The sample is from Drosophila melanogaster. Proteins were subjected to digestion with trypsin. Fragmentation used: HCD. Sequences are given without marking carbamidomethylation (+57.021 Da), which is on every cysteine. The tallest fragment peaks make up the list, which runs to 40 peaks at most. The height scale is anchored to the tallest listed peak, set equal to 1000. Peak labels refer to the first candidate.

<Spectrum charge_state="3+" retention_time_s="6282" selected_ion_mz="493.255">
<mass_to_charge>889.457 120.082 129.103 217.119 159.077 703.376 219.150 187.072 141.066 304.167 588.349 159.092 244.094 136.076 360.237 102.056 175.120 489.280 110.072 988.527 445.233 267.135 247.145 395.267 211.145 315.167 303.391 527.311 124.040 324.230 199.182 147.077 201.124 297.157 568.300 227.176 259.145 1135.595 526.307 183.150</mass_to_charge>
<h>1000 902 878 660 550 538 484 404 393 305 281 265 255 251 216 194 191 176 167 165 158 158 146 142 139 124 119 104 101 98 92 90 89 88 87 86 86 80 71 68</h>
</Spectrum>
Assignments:
175.120 → y(1)
360.237 → y(3)
489.280 → y(4)
588.349 → y(5)
703.376 → y(6)
889.457 → y(7)
445.233 → y(7)^2
988.527 → y(8)
1135.595 → y(9)
568.300 → y(9)^2
187.072 → b(2)
244.094 → b(3)
159.077 → a(2)
219.150 → int(VF-CO)
247.145 → int(VF)
297.157 → int(EGK-H2O)
304.167 → int(GVF)
315.167 → int(EGK)
102.056 → immonium E
120.082 → immonium F
159.092 → immonium W
Proposed peptide: GEGVFVWDVEGKR
Estimated confidence: firm
PTMs: none | Calculated mass: 1476.7361 Da | Share of listed intensity explained: 64% | Protein's organism: Drosophila melanogaster | Observed mass: 1476.743 Da